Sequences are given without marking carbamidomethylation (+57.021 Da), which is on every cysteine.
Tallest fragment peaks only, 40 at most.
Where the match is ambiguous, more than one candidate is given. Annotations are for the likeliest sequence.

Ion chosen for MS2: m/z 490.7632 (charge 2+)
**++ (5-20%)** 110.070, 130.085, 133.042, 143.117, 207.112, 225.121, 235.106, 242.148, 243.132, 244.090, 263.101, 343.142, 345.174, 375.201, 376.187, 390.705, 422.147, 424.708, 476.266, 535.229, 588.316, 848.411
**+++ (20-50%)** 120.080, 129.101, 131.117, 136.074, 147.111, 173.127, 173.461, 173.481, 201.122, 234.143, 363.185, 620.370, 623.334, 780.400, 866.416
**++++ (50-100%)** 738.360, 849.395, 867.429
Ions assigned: y1 +K (147.111), y2 +S (234.143), y3 +E (363.185), y4 +L (476.266), y5 +F (623.334), y6 +D (738.360), y7 +Q (866.416), b2 +IQ (242.148), y1-H2O (129.101), y1-NH3 (130.085), y3-H2O (345.174), y7-H2O (848.411), y7-NH3 (849.395), y7-H2O(2+) (424.708), b2-NH3 (225.121), int(DF-CO) (235.106), int(LE) (243.132), int(QD) (244.090), int(DF) (263.101), immonium F (120.080)
Top hit: IQDFLESK selected as M+1 (highly likely, 90%); alternatively ISCGGFLVK (less likely, 5%)
Different peptides fit this precursor.
Mods: none
Calculated monoisotopic mass: 978.5022 Da
Observed mass: 979.512 Da (M+1 peak)
Stretches of unproven order: none

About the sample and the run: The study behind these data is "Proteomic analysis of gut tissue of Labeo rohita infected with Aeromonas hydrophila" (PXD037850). The sample originates from Labeo rohita. Recorded for this sample: material: intestine tissue; treatment: vehicle (PBS injection); time: 48 hours post infection. Proteolytic enzyme: trypsin. Run on Orbitrap Fusion, fragmented with HCD.